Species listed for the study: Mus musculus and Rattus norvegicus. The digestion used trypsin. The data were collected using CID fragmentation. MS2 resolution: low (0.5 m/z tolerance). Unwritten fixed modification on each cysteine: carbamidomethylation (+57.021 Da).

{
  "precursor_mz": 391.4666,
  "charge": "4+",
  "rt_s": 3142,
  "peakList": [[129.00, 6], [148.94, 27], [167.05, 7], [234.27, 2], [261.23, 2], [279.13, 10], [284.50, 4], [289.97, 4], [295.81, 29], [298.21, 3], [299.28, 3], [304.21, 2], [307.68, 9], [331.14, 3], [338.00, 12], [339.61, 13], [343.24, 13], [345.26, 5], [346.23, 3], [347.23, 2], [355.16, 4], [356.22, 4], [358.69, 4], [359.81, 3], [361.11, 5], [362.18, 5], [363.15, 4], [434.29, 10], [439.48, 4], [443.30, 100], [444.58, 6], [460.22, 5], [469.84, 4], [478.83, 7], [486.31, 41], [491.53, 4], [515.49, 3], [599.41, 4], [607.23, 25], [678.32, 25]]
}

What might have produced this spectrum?
ACIDFAISAKPLTR
Probability correct: 99%
Close rivals: none close

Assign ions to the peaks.
307.68 is y_5^2+, 339.61 is b_6^2+, 343.24 is y_6^2+, 345.26 is b_3, 434.29 is y_8-18^2+, 443.30 is y_8^2+, 460.22 is b_4, 478.83 is y_9^2+, 486.31 is y_4, 607.23 is b_5, 678.32 is b_6